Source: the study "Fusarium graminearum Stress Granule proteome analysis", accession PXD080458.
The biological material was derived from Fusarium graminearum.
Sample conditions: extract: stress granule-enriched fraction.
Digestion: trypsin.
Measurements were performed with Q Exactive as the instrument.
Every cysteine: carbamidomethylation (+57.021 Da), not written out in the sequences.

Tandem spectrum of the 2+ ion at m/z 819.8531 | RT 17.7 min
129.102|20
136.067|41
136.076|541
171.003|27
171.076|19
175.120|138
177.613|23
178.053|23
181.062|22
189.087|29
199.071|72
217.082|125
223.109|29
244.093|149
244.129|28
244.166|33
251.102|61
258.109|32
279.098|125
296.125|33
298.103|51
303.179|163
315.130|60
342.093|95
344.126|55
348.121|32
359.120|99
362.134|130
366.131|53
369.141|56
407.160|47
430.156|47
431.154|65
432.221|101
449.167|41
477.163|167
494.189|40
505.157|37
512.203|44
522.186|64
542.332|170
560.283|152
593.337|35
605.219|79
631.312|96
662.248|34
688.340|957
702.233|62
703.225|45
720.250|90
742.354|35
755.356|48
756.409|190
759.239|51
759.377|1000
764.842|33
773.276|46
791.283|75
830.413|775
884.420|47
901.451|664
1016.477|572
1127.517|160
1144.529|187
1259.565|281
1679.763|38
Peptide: ESYDQDAAAGAQEQR
Reliability: confident
Runners-up: none found
Elemental formula: C65H99N21O29 | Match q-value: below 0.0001 | Residues whose order the peaks leave open: E1-S2
Assignments: 136.076 (imm. Y); 175.120 (y1); 189.087 (a2); 199.071 (b2-H2O); 217.082 (b2); 223.109 (int SY-CO); 244.093 (int DQ); 251.102 (int SY); 258.109 (int QE); 279.098 (int YD); 303.179 (y2); 315.130 (int QDA); 348.121 (int SYD-H2O); 359.120 (int DQD); 362.134 (b3-H2O); 366.131 (int SYD); 407.160 (int YDQ); 430.156 (int DQDA); 432.221 (y3); 477.163 (b4-H2O); 494.189 (int SYDQ); 522.186 (int YDQD); 560.283 (y4); 605.219 (b5-H2O); 631.312 (y5); 688.340 (y6); 720.250 (b6-H2O); 742.354 (y7-NH3); 759.377 (y7); 791.283 (b7-H2O); 830.413 (y8); 884.420 (y9-NH3); 901.451 (y9); 1016.477 (y10); 1127.517 (y11-NH3); 1144.529 (y11); 1259.565 (y12)